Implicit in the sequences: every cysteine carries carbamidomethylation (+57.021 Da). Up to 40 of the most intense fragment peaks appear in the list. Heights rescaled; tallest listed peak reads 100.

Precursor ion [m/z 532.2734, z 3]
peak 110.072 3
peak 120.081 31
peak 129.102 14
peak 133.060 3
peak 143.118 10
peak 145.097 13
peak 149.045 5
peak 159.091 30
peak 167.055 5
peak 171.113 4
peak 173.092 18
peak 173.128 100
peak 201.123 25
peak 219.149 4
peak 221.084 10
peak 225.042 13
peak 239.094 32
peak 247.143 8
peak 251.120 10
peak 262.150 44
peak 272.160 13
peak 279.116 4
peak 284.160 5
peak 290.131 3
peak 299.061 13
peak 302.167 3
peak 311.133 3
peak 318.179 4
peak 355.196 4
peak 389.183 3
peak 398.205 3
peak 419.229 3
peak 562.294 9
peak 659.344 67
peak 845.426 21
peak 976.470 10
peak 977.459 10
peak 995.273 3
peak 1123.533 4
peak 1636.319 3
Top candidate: SLTAVFMWPGKDSR (prob. 99%)
PTMs: none
Molecular formula: C72H111N19O20S
Calculated monoisotopic mass: 1593.7973 Da
Precursor error: +0.6 ppm
Taxon: Homo sapiens
Precursor neutral mass: 1593.798 Da
Order not fixed by the main ion series: S1-L2, A4-V5, G10-D12, S13-R14
Peak identities: 173.13 = a_2 | 659.34 = y_6 | 262.15 = y_2 | 120.08 = immonium F | 159.09 = immonium W | 201.12 = b_2 | 845.43 = y_7 | 173.09 = internal TA | 145.10 = internal TA-CO | 272.16 = internal TAV | 251.12 = internal FM-CO | 976.47 = y_8 | 143.12 = internal AV-CO | 562.29 = y_5 | 247.14 = internal VF | 284.16 = b_3-H2O | 171.11 = internal AV | 318.18 = internal AVF | 219.15 = internal VF-CO | 279.12 = internal FM | 355.20 = b_4-H2O | 1123.53 = y_9 | 398.21 = internal PGKD | 302.17 = b_3 | 419.23 = internal TAVF

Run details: Biological source: Homo sapiens. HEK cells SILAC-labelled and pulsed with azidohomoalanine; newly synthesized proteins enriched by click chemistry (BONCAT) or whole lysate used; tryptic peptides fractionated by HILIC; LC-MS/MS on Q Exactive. Protease: trypsin. Fragmented by HCD.